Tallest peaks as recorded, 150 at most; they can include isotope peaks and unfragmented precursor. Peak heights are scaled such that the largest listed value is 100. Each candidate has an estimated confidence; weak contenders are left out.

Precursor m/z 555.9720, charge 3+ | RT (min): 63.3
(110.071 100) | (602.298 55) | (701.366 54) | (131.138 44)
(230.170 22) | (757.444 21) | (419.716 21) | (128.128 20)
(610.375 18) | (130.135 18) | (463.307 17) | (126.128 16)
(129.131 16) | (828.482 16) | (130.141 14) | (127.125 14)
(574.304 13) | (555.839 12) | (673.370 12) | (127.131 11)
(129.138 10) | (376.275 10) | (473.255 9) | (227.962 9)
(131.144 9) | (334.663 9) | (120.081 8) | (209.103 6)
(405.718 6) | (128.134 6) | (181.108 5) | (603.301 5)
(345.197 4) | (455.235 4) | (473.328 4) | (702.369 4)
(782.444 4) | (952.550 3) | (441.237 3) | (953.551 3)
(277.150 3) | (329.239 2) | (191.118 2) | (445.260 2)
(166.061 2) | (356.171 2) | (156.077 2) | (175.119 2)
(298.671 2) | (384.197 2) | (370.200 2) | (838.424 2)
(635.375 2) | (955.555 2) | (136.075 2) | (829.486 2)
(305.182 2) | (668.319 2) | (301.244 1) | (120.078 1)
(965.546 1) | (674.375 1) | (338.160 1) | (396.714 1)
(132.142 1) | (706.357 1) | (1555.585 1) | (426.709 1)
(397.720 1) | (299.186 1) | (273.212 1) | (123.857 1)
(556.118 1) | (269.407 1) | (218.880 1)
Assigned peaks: 376.28 [y(1)], 463.31 [y(2)], 610.38 [y(3)], 757.44 [y(4)], 828.48 [y(5)], 965.55 [y(6)], 345.20 [b(1)], 473.26 [b(2)], 602.30 [b(3)], 701.37 [b(4)], 838.42 [b(5)], 419.72 [b(5)(2+)], 455.24 [b(6)(2+)], 445.26 [a(2)], 574.30 [a(3)], 673.37 [a(4)], 181.11 [internal HA-CO], 209.10 [internal HA], 356.17 [internal HAF], 110.07 [imm(H)], 120.08 [imm(F)], 230.17 [tag ion], 126.13 [tag reporter], 127.13 [tag reporter], 127.13 [tag reporter], 128.13 [tag reporter], 128.13 [tag reporter], 129.13 [tag reporter], 129.14 [tag reporter], 130.14 [tag reporter], 130.14 [tag reporter], 131.14 [tag reporter], 131.14 [tag reporter], 132.14 [tag reporter isotope], 603.30 [b(3) isotope], 674.38 [a(4) isotope], 702.37 [b(4) isotope], 829.49 [y(5) isotope]
ID: [TMT6plex]-DQEVHAFFSK[TMT6plex]
Confidence in the match: confident, 99%
Modifications: a TMT 6/10/11-plex tag on the N-terminus and a TMT 6/10/11-plex tag on K10; Formula: C71[13C]8H118N16[15N]2O21; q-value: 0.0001; Source protein: Bifunctional lysine-specific demethylase and histidyl-hydroxylase NO66 (NO66, Q7K4H4); Residues: 54-63; Protein's organism: Drosophila melanogaster

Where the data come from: Material from Drosophila melanogaster was analysed. Sample conditions: material: embryos; time: 18-24 h after egg laying; extract: anti-HA immunoprecipitation; mixed conditions: BRWD3-HA IP and Oregon-R control IP, 3 replicates each. The sample was digested using trypsin. Spectra from Orbitrap Fusion, fragmentation method HCD.